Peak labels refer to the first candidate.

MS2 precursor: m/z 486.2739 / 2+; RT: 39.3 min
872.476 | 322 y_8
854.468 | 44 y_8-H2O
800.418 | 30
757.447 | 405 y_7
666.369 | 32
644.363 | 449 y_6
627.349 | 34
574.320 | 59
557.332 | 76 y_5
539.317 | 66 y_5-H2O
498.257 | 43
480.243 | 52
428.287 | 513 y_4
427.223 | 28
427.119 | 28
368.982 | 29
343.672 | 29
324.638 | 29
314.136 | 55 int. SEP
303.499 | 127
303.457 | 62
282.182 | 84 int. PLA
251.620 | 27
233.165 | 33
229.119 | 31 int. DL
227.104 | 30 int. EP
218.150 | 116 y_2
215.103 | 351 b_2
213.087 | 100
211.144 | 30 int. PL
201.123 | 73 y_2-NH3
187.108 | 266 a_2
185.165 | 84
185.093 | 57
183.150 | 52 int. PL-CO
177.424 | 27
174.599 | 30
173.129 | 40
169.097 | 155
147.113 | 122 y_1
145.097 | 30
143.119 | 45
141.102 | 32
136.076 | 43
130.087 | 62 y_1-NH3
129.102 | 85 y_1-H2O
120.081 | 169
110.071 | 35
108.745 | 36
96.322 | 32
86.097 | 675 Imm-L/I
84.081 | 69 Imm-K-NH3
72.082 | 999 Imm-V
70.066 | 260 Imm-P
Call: VDLSEPLAK
Match probability: 0.99
Modified residues: none | Monoisotopic mass: 970.5335 Da | Explained intensity: 77% | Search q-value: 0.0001 | Organism: Drosophila melanogaster | Neutral mass: 970.533 Da | Order not fixed by the main ion series: P6-L7

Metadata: The sample is from Drosophila melanogaster. The sample: material: cultured cells; medium: Schneider's Drosophila medium; time: 48 h. The proteins had been digested by trypsin. Instrument: Q Exactive HF; fragmentation: HCD.